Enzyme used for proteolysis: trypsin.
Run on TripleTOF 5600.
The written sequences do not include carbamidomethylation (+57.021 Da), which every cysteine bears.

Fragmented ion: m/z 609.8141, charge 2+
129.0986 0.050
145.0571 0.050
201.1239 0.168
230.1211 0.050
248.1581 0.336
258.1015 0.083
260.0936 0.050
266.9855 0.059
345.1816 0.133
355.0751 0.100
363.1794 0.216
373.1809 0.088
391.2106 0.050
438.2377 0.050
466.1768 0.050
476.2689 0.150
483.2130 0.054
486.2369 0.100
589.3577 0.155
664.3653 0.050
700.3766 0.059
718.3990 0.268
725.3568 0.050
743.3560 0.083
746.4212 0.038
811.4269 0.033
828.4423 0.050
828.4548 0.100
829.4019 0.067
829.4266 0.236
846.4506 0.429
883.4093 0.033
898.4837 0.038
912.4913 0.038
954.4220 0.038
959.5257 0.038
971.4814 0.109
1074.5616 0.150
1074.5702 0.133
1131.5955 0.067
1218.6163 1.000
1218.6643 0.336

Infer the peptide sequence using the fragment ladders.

The uncharged mass of the precursor at m/z 609.8141 (2+) is 1217.614 Da.

In the y series, reading runs from the C-terminus and begins at water plus a proton (19.018):
y2 248.1581: +229.1403 = maybe K + T; order not shown
y3 363.1794: +115.0213 = D
y4 476.2689: +113.0895 = L/I
y5 589.3577: +113.0888 = L/I
y6 718.3990: +129.0413 = E
y7 846.4506: +128.0516 = Q
y8 959.5257: +113.0751 = L/I
y9 1074.5702: +115.0445 = maybe D
y10 1131.5955: +57.0253 = G
Delta mass, final y ion to intact peptide (MH+): 87.03 = S

b series, reading in from the N-terminus, initial value a proton (1.007):
b2 145.0571: +144.0498 = maybe G + S; order not shown
b3 260.0936: +115.0365 = maybe D
b4 373.1809: +113.0873 = L/I
b(n) 743.3560: +370.1751 = an unread stretch
b(n) 971.4814: +228.1254 = maybe D + L/I, or E + V; order not shown
Beyond the last b ion, up to the whole peptide (MH+, less water): 229.13 = maybe K + T; order not shown

Result: SG[115.0365]LQELLD[229.1403], incomplete where a mass is shown. Read L as L or I.

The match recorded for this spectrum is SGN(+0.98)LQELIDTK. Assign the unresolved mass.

N(+0.98) weighs 115.027, for the gap of 115.0365.
TK weighs 229.143, for the gap of 229.1403.
The peptide's calculated mass is 1217.614 Da.

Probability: 99%
Matched peaks: 248.1581 y2 | 363.1794 y3 | 476.2689 y4 | 589.3577 y5 | 718.3990 y6 | 846.4506 y7 | 959.5257 y8 | 1074.5702 y9 | 1131.5955 y10 | 145.0571 b2 | 260.0936 b3 | 373.1809 b4 | 743.3560 b7 | 971.4814 b9 | 345.1816 y3-H2O | 700.3766 y6-H2O | 828.4423 y7-H2O | 829.4266 y7-NH3 | 483.2130 b5-H2O | 725.3568 b7-H2O | 954.4220 b9-NH3 | 1218.6163 precursor